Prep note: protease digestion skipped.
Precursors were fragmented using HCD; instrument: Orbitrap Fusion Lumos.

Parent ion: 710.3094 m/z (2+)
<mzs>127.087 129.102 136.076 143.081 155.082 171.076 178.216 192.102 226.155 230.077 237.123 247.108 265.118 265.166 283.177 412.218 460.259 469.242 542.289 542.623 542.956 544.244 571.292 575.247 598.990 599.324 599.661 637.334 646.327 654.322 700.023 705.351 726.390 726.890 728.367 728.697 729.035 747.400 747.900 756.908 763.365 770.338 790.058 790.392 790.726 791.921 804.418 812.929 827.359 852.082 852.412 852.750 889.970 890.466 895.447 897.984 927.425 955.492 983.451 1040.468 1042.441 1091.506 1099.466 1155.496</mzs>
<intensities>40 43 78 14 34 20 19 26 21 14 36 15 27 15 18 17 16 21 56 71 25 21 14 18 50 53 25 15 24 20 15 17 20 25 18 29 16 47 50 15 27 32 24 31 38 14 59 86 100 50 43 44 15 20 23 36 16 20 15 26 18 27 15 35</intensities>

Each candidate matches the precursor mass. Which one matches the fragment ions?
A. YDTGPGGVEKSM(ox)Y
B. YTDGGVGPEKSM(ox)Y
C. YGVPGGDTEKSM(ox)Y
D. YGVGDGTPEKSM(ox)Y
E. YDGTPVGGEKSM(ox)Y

Candidate B. Looking at matched b and y ions, we get 4 for A, 8 for B, 2 for C, 3 for D and 3 for E.

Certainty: 99%
Peak assignments: {"544.244": "y4", "770.338": "y6", "827.359": "y7", "983.451": "y9", "1040.468": "y10", "1155.496": "y11", "265.118": "b2", "1091.506": "b11", "763.365": "y7-CH4SO", "247.108": "b2-H2O", "575.247": "b6-H2O", "237.123": "a2", "230.077": "int DGG", "412.218": "int GPEK", "136.076": "Imm-Y"}